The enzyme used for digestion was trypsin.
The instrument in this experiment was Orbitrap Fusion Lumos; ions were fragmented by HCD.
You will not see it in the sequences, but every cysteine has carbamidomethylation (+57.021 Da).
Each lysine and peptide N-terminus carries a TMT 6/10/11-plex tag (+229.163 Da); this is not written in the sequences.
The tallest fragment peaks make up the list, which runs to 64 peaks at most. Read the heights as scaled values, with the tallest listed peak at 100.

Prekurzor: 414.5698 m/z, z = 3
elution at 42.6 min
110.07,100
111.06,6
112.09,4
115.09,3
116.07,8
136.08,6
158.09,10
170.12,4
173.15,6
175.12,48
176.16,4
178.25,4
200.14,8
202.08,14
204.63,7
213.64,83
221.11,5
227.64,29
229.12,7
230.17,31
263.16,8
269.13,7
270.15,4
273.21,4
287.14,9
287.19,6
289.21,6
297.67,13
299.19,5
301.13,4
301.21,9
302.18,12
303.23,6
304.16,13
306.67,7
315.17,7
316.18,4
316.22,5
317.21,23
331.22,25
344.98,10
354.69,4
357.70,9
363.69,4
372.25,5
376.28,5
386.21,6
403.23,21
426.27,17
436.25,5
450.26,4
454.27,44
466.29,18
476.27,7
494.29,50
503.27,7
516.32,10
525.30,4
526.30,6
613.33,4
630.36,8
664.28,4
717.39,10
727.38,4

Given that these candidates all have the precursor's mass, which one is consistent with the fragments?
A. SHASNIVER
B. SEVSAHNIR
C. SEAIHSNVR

Option A.

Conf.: 99%
Annotation: imm. H = 110.07 | y1 = 175.12 | b2 = 454.27 | cleaved tag = 230.17 | b2++ = 227.64 | b1 = 317.21 | y3 = 403.23 | a2 = 426.27 | int SN = 202.08 | b4-H2O++ = 297.67 | y2 = 304.16 | y6 = 717.39 | y1-NH3 = 158.09 | y4 = 516.32 | y2-NH3 = 287.14 | b3++ = 263.16 | y5 = 630.36 | int VE = 229.12 | b4++ = 306.67 | int SNI = 315.17 | a1 = 289.21 | y3-NH3 = 386.21 | b2-H2O = 436.25 | y5-NH3 = 613.33 | b5-H2O++ = 354.69 | imm. R-NH3 = 112.09 | b3 = 525.30 | b5++ = 363.69